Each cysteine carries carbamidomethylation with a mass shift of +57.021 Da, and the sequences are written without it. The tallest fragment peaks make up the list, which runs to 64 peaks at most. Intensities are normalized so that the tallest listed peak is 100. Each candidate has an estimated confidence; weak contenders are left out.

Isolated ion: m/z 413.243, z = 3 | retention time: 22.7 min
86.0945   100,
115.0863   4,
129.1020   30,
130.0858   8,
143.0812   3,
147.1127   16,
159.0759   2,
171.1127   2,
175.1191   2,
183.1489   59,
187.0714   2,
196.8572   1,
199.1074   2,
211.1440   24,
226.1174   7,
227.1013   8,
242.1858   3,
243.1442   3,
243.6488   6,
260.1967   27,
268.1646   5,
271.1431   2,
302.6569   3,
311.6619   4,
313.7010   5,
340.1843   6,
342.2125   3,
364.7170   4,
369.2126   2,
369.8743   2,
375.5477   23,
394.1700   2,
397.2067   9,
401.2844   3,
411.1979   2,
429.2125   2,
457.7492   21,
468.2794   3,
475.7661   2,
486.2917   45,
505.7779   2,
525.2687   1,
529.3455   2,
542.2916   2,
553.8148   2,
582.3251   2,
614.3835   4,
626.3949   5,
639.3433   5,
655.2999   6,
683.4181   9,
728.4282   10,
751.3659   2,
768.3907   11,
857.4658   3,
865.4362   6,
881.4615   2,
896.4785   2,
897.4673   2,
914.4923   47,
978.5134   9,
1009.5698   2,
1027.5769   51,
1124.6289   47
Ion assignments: y1 147.1127 | y2 260.1967 | y4 486.2917 | y4 2+ 243.6488 | y5 614.3835 | y6 728.4282 | y6 2+ 364.7170 | y7 857.4658 | y8 914.4923 | y8 2+ 457.7492 | y9 1027.5769 | y10 1124.6289 | y10 3+ 375.5477 | b2 211.1440 | b9 978.5134 | y1-H2O 129.1020 | y1-NH3 130.0858 | y2-H2O 242.1858 | y4-H2O 468.2794 | y8-H2O 896.4785 | y8-NH3 897.4673 | y9-H2O 1009.5698 | y9-NH3 2+ 505.7779 | y10-H2O 2+ 553.8148 | a2 183.1489 | int GE-CO 159.0759 | int LG 171.1127 | int GE 187.0714 | int PE-CO 199.1074 | int PE 227.1013 | int NK 243.1442 | int PLG 268.1646 | int PEL 340.1843 | int PLGE 397.2067 | int PLGENK 639.3433 | immonium L/I 86.0945
Possible peptides:
1. IPLGENKPELK (0.99)
PTMs: none; Chemical formula: C56H96N14O17; Theoretical neutral mass: 1236.7078 Da; Share of listed intensity explained: 86%; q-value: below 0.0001; Protein's organism: Sordaria macrospora; Order not fixed by the main ion series: P8-E9

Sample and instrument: Species: Sordaria macrospora. Sample details: strain: R19027 (wild type); genotype: wild type; genome: PRJNA391581; material: mycelium; time: 7 days; medium: BMM liquid medium; method: trypsin digestion, pH 8. The protease here was trypsin.